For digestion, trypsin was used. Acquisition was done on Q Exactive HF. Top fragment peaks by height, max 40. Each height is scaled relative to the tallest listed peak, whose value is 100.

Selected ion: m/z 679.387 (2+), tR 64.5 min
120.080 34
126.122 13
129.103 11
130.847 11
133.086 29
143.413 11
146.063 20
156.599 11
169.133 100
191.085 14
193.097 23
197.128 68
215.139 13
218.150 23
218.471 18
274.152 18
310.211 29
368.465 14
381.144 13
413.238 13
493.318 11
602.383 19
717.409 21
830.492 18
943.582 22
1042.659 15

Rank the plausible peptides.
#1 MSPVLLDALTVAK (probable)

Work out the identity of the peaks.
y2 +AK 218.15, y6 602.38, y7 +D 717.41, y8 +L 830.49, y9 +L 943.58, y10 +V 1042.66, y1-H2O 129.10, a2 191.09, internal PVL 310.21, internal LLDA 413.24

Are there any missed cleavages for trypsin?
None present.

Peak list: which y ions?
y2, y6, y7, y8, y9 and y10.